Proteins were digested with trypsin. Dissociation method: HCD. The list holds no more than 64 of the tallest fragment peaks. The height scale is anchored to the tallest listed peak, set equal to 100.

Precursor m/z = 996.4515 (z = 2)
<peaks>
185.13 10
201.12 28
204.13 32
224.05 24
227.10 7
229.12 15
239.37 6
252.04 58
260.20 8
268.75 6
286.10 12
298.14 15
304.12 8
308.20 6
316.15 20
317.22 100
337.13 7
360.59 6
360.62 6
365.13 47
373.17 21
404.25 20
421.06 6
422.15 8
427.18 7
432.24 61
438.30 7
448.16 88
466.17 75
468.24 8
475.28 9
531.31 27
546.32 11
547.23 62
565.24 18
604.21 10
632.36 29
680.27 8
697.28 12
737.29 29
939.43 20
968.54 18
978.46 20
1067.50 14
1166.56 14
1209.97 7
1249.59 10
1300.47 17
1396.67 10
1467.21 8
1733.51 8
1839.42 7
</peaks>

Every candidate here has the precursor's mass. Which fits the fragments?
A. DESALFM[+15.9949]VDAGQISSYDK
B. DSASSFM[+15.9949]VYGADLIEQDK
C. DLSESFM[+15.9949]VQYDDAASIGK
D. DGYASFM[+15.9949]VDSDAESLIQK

Answer: C (DLSESFM[+15.9949]VQYDDAASIGK). Counting the matched b and y ions gives 0 for A, 1 for B, 10 for C and 0 for D.

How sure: confident
Annotated peaks: a2 (201.12), y2 (204.13), b2 (229.12), SES-H2O internal (286.10), b3-H2O (298.14), SES internal (304.12), b3 (316.15), y3 (317.22), y4 (404.25), b4-H2O (427.18), y5 (475.28), y6 (546.32), y9 (939.43), y10 (1067.50), y11 (1166.56), y12-CH4SO (1249.59), y13-CH4SO (1396.67)